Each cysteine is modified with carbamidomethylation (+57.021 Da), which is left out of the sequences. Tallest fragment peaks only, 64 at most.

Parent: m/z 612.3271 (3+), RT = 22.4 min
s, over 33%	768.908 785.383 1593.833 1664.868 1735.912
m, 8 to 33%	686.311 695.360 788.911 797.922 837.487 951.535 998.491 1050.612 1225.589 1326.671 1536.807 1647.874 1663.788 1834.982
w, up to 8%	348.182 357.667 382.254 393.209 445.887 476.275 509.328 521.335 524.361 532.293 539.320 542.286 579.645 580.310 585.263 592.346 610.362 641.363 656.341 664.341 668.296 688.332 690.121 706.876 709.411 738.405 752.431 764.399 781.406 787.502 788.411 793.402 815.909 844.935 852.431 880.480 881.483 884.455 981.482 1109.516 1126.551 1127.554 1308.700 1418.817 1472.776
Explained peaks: y5 at 585.263 | y6 at 686.311 | y7 at 785.383 | y8 at 884.455 | y9 at 998.491 | y10 at 1126.551 | y12 at 1326.671 | y14 at 1536.807 | y14^2 at 768.908 | y15 at 1593.833 | y16 at 1664.868 | y17 at 1735.912 | b7 at 610.362 | b9 at 837.487 | b10 at 951.535 | b11 at 1050.612 | b17^2 at 844.935 | y6-H2O at 668.296 | y9-NH3 at 981.482 | y10-NH3 at 1109.516 | y15-H2O^2 at 788.411 | y15-NH3^2 at 788.911 | b7-H2O at 592.346 | precursor at 1834.982 | int(PITVQ) at 539.320 | y10 M+1 at 1127.554
Possible identities:
- VAAGPITVQNVVTDGHEK - 0.99
Modified residues: none; Formula: C79H131N23O27; Precursor error: +0.5 ppm; Neutral mass: 1833.959 Da; Stretches of unproven order: P5-I6, D14-E17

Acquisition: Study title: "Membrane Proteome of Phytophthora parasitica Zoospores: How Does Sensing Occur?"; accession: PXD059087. Sample organism: Phytophthora nicotianae. Enzymatic digestion was performed using trypsin. The instrument was timsTOF Pro.